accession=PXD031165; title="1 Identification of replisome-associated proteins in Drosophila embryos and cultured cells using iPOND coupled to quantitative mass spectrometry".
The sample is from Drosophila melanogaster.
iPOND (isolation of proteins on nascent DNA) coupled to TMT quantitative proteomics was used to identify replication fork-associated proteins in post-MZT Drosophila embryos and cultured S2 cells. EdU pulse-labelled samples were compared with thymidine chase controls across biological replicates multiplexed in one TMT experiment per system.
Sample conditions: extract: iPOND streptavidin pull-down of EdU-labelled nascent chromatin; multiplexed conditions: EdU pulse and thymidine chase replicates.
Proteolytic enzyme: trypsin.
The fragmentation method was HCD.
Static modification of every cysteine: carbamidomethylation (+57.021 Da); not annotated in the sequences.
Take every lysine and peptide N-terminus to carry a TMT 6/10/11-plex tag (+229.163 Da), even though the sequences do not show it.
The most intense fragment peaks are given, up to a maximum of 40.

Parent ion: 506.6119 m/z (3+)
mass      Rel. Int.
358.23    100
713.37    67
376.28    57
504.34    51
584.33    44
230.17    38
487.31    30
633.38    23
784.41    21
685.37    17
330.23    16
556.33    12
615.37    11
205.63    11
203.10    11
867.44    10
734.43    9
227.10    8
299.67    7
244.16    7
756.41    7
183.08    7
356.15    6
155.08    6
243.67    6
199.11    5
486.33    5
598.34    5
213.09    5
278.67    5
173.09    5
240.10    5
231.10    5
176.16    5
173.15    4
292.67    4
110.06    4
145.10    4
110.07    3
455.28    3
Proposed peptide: QPEEATEQK
P(correct): 99%
Calculated monoisotopic mass: 1516.8139 Da; Matched intensity: 90%; Bond coverage: 8 of 8; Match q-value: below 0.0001
Assignments:
m/z 358.23: b1+
m/z 713.37: b4+
m/z 376.28: y1+
m/z 504.34: y2+
m/z 584.33: b3+
m/z 230.17: tag ion
m/z 487.31: y2-NH3+
m/z 633.38: y3+
m/z 784.41: b5+
m/z 685.37: a4+
m/z 330.23: a1+
m/z 556.33: a3+
m/z 615.37: y3-H2O+
m/z 203.10: internal TE-CO
m/z 867.44: b6-H2O+
m/z 734.43: y4+
m/z 227.10: internal PE
m/z 244.16: y2-NH3++
m/z 756.41: a5+
m/z 356.15: internal PEE
m/z 155.08: internal AT-H2O
m/z 199.11: internal PE-CO
m/z 486.33: y2-H2O+
m/z 213.09: internal TE-H2O
m/z 173.09: internal AT
m/z 231.10: internal TE
m/z 145.10: internal AT-CO
m/z 455.28: b2+